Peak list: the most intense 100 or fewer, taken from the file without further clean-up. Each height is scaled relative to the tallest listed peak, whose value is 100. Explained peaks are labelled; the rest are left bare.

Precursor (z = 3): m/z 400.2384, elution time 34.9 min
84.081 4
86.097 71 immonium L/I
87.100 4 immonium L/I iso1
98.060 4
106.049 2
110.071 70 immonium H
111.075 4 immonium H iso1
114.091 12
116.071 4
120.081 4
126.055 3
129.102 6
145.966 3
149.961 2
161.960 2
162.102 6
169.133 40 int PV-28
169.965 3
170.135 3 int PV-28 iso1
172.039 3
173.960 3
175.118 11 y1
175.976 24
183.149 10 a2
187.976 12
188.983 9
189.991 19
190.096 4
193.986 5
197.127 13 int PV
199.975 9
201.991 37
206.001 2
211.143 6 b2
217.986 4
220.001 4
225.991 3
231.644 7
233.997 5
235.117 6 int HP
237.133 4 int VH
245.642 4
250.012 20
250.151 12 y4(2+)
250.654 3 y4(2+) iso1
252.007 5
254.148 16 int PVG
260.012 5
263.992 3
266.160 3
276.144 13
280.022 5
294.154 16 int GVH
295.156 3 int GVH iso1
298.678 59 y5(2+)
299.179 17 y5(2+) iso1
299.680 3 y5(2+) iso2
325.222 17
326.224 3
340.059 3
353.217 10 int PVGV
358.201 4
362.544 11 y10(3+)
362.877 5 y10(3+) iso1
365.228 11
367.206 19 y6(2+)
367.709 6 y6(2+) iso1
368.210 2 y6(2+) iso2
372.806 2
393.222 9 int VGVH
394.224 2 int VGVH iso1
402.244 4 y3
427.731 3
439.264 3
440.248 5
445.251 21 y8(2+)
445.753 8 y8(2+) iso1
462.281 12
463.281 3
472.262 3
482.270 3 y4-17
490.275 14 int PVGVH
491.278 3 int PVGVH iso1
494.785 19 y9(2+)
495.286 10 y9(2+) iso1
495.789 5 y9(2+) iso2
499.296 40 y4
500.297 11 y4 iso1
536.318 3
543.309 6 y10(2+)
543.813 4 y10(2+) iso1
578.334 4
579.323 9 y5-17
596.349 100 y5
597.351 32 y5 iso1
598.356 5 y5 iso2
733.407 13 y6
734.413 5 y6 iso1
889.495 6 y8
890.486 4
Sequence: LPVGVHPPLNR 99%
Modified residues: none | Formula: C55H91N17O13 | Calculated mass: 1197.6982 Da | Mass error: -4.0 ppm | Intensity explained: 69% | Bond coverage: 8 of 10 | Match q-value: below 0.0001 | Protein's organism: Nitrospira moscoviensis | Neutral mass: 1197.693 Da

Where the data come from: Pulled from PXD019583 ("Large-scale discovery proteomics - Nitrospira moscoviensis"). The sample analysed here came from Nitrospira moscoviensis. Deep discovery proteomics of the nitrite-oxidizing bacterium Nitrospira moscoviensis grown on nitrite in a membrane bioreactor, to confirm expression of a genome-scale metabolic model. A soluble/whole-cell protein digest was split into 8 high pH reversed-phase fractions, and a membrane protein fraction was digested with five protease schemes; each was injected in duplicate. Recorded for this sample: run type: fraction series; strain: M-1; genome: NZ_CP011801.1; material: cells; medium: NOB mineral salts medium with nitrite; setting: membrane bioreactor, steady state; extract: soluble protein fraction, high pH reversed-phase fractionated; fraction: high pH fraction 6. Enzyme used for proteolysis: trypsin. Acquisition was done on Q Exactive.